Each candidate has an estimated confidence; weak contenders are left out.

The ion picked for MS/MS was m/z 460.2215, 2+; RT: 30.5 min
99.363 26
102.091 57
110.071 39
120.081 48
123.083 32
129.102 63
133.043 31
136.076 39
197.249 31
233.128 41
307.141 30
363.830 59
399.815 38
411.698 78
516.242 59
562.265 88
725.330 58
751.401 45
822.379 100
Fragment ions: y2 = 307.141 | y5 = 562.265 | y6 = 725.330 | y7 = 822.379 | y7^2 = 411.698 | b5 = 516.242 | y1-H2O = 129.102 | imm. C(cam) = 133.043 | imm. Y = 136.076
Best hit: PPYTGPC(cam)K
Probability: 99%
Formula: C41H62N10O12S
Theoretical neutral mass: 918.4269 Da
Mass error: +1.6 ppm
Explained intensity: 57%
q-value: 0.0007
Stretches of unproven order: T4-G5, C7-K8

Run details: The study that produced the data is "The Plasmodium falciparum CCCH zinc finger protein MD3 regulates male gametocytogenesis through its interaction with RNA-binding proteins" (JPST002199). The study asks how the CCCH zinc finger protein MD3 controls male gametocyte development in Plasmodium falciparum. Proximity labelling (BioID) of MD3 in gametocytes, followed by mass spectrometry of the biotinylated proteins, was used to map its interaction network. Conditions of this sample: organism: Plasmodium falciparum. Enzymatic digestion was performed using trypsin. MS2 fragmentation method: HCD.